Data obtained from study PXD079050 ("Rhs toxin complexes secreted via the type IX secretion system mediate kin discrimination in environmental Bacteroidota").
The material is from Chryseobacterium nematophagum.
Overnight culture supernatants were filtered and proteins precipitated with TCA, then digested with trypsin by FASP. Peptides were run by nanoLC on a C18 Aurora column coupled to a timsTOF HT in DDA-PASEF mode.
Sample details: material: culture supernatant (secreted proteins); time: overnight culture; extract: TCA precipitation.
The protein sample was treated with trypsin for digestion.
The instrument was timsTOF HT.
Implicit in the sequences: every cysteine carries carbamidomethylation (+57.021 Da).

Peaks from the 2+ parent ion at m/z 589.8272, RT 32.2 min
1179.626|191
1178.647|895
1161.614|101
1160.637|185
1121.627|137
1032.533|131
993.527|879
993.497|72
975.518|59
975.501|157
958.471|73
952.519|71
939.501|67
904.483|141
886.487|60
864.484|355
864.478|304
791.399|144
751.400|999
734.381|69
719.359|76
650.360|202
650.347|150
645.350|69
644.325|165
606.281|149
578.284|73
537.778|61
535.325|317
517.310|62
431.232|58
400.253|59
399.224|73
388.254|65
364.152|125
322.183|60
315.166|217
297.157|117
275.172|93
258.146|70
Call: GKELTDFIQK 99%
Mods: none
Theoretical neutral mass: 1177.6343 Da
Error: +4.7 ppm
Matched intensity: 70%
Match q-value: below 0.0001
Protein's organism: Chryseobacterium nematophagum
Stretches of unproven order: none
Peak labels: 258.146 (y2-NH3), 275.172 (y2), 297.157 (b3-H2O), 315.166 (b3), 364.152 (int. TDF), 388.254 (y3), 535.325 (y4), 644.325 (b6), 650.347 (y5), 734.381 (y6-NH3), 751.400 (y6), 791.399 (b7), 864.484 (y7), 904.483 (b8), 975.518 (y8-H2O), 993.527 (y8), 1032.533 (b9), 1121.627 (y9), 1178.647 (prec)